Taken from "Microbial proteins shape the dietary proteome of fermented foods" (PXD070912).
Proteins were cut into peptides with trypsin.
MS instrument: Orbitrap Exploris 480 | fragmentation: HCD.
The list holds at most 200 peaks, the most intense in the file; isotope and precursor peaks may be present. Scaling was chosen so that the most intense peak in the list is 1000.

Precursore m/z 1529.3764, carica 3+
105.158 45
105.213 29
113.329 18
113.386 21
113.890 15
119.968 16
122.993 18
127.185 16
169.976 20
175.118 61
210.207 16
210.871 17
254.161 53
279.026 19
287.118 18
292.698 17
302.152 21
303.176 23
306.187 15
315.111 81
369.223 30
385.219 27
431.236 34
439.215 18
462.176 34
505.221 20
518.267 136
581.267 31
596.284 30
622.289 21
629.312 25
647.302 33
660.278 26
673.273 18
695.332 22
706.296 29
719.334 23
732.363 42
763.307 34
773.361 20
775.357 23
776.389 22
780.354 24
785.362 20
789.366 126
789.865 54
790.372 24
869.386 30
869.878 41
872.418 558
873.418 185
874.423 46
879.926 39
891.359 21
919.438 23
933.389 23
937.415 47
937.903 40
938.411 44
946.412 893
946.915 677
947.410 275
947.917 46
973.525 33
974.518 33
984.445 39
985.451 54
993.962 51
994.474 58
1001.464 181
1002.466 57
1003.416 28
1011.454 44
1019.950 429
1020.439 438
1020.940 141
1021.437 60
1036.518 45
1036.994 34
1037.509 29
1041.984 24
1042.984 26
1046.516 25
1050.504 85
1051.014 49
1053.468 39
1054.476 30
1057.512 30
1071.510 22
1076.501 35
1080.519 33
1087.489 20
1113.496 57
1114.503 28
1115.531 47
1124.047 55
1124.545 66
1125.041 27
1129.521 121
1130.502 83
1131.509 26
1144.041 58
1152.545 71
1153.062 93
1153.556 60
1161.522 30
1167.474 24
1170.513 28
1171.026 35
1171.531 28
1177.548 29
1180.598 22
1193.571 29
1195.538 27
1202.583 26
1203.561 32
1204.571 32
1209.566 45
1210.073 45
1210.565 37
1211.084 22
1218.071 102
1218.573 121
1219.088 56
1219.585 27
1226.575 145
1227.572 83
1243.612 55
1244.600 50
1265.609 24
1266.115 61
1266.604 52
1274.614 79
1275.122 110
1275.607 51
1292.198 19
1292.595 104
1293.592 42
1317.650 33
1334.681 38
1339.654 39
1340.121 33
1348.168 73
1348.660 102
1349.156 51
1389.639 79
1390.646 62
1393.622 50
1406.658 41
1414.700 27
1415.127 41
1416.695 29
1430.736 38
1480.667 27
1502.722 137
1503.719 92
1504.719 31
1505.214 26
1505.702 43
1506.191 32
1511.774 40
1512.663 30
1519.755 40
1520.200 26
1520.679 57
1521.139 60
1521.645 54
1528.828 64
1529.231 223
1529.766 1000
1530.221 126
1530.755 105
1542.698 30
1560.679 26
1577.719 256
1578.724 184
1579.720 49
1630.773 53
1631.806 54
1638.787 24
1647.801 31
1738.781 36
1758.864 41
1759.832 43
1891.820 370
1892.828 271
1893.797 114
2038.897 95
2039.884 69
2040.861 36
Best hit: unidentified
Neutral mass: 4585.107 Da